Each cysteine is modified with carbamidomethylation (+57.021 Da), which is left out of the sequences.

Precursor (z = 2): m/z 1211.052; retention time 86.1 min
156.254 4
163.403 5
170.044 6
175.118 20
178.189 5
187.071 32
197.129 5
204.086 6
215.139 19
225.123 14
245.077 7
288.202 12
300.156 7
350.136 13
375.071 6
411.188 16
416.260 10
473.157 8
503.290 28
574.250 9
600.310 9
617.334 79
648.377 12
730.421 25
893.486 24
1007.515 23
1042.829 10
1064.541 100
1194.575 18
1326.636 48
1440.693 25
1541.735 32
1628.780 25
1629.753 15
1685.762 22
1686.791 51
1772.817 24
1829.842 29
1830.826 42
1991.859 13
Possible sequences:
1. EIGEYGSGSTNDFGNYINSQIR - 99%
Elemental formula: C103H153N29O39
Calculated mass: 2420.0880 Da
Share of listed intensity explained: 77%
Bonds covered: 17 of 21
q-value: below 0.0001
Order taken from the database: E1-G3, E4-Y5, D12-F13
Fragment annotation:
m/z 175.118: y1
m/z 187.071: int GE
m/z 215.139: a2
m/z 225.123: b2-H2O
m/z 288.202: y2
m/z 300.156: b3
m/z 350.136: int GEY
m/z 411.188: b4-H2O
m/z 416.260: y3
m/z 503.290: y4
m/z 574.250: b5-H2O
m/z 600.310: y5-NH3
m/z 617.334: y5
m/z 730.421: y6
m/z 893.486: y7
m/z 1007.515: y8
m/z 1064.541: y9
m/z 1194.575: y10-NH3
m/z 1326.636: y11
m/z 1440.693: y12
m/z 1541.735: y13
m/z 1628.780: y14
m/z 1685.762: y15
m/z 1772.817: y16
m/z 1829.842: y17

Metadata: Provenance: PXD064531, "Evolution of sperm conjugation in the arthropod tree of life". The study traces how sperm conjugation evolved across arthropods and uses comparative proteomics of spermatostyles (sperm conjugate structures) from true bugs to test for molecular convergence with beetles. Spermatostyles pooled from several males were prepared in two replicate samples per species, each split into four gel slices. Recorded for this sample: organism: Cuerna striata; material: spermatostyles (pooled from several males); extract: SDS-PAGE gel slice, in-gel tryptic digest; fraction: gel slice 2. The peptides come from proteins digested with trypsin. Tandem mass spectra were obtained on Orbitrap Fusion Lumos.